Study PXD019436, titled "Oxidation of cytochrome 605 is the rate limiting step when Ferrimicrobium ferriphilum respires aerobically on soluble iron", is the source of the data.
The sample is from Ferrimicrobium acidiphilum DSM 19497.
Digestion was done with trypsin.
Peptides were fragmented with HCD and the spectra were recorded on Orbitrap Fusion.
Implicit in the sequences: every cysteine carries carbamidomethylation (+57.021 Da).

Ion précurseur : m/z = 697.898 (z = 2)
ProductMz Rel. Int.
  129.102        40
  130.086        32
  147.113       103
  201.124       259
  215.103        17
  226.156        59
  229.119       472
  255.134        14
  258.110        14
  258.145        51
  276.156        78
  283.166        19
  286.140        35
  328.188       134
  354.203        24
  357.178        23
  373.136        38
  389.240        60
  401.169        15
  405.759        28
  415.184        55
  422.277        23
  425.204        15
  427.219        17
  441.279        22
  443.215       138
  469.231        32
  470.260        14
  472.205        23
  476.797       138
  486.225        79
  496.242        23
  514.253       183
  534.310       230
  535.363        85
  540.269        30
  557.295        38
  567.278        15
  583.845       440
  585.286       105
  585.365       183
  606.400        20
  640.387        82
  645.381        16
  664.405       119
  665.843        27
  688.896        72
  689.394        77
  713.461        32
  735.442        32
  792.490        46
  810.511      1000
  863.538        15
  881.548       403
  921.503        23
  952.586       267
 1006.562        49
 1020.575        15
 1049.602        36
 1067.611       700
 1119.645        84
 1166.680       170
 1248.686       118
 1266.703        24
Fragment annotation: [(147.113, "y1"), (276.156, "y2"), (389.240, "y3"), (585.365, "y5"), (713.461, "y6"), (810.511, "y7"), (405.759, "y7^2"), (881.548, "y8"), (441.279, "y8^2"), (952.586, "y9"), (476.797, "y9^2"), (1067.611, "y10"), (534.310, "y10^2"), (1166.680, "y11"), (583.845, "y11^2"), (640.387, "y12^2"), (229.119, "b2"), (328.188, "b3"), (443.215, "b4"), (514.253, "b5"), (585.286, "b6"), (1006.562, "b10"), (1119.645, "b11"), (1248.686, "b12"), (129.102, "y1-H2O"), (130.086, "y1-NH3"), (258.145, "y2-H2O"), (863.538, "y8-H2O"), (1049.602, "y10-H2O"), (425.204, "b4-H2O"), (496.242, "b5-H2O"), (567.278, "b6-H2O"), (201.124, "a2"), (557.295, "a6"), (688.896, "parent-H2O^2"), (689.394, "parent-NH3^2"), (215.103, "internal VD"), (226.156, "internal PK"), (258.110, "internal DAA"), (286.140, "internal VDA"), (357.178, "internal VDAA"), (422.277, "internal PKPV"), (535.363, "internal PKPVL"), (664.405, "internal PKPVLE")]
Ranking: {"DLVDAAPKPVLEK": "99%"}
Modified residues: none | Share of listed intensity explained: 92% | Backbone bonds with an ion: 11 of 12 | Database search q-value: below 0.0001 | Measured neutral mass: 1393.781 Da | Stretches of unproven order: P9-V10